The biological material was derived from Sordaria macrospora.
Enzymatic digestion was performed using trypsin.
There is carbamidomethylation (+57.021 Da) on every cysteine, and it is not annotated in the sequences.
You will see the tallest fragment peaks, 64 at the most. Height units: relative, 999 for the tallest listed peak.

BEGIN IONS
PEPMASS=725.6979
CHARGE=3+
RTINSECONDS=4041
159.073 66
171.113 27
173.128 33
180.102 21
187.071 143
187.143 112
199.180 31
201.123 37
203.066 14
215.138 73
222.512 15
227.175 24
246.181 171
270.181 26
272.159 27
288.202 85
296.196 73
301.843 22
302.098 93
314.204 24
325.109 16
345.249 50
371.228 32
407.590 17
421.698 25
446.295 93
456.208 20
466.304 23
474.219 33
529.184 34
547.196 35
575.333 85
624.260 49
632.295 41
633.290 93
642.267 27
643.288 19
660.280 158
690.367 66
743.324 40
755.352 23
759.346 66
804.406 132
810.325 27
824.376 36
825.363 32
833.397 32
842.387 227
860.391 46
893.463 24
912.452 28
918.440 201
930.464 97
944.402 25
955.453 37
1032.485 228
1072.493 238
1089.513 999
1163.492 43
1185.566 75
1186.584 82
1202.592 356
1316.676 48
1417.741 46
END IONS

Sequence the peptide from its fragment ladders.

Precursor neutral mass is 2174.072 Da (m/z 725.6979, charge state 3+).

y ladder as read from the C-terminus, with water plus a proton (19.018) as the base:
y2 246.181: +227.163 = a mass that would fit K + V
y3 345.249: +99.068 = V
y4 446.295: +101.046 = T
y5 575.333: +129.038 = E
y6 690.367: +115.034 = D
y7 804.406: +114.039 = N
y8 918.440: +114.034 = N
y9 1032.485: +114.045 = N
y10 1089.513: +57.028 = G
y11 1202.592: +113.079 = L/I
The gap from the last y ion to the whole peptide (MH+) is 972.49, which corresponds to an unresolved gap

The b series goes from the N-terminus, and its starting value is a proton (1.007):
b? 187.071: +186.064 = a mass that would fit W, or A + D, or E + G
b? 302.098: +115.027 = D
b? 547.196: +245.098 = a mass that would fit M + N
b? 660.280: +113.084 = L/I
b? 759.346: +99.066 = V
b? 860.391: +101.045 = T

Between the cleavages of b 860.391 and y 1202.592, by the precursor mass: 113.10 = L/I

So far the sequence reads <gap 186.064>D<gap 245.098>LVTLLGNNNDETV<gap 227.163>, with masses in place of the unread parts. L is written for L/I.

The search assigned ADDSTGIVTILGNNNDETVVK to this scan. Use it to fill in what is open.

186.064 Da is AD, whose residues add up to 186.064.
245.098 Da is STG, whose residues add up to 245.101.
227.163 Da is VK, whose residues add up to 227.163.
Peptide mass: 2174.070 Da (calculated).

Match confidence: secure, 99%
Peak identities: 159.073 = a2+; 171.113 = internal GI; 173.128 = y3++; 187.071 = b2+; 199.180 = internal IL-CO; 201.123 = internal VT; 203.066 = internal DS; 215.138 = y4-NH3++; 227.175 = internal IL; 246.181 = y2+; 270.181 = internal GIV; 272.159 = internal TGI; 296.196 = internal IVT-H2O; 302.098 = b3+; 314.204 = internal IVT; 345.249 = y3+; 371.228 = internal TGIV; 446.295 = y4+; 529.184 = b6-H2O+; 547.196 = b6+; 575.333 = y5+; 642.267 = b7-H2O+; 660.280 = b7+; 690.367 = y6+; 759.346 = b8+; 804.406 = y7+; 842.387 = b9-H2O+; 860.391 = b9+; 918.440 = y8+; 955.453 = b10-H2O+; 1032.485 = y9+; 1072.493 = y10-NH3+; 1089.513 = y10+; 1185.566 = y11-NH3+; 1202.592 = y11+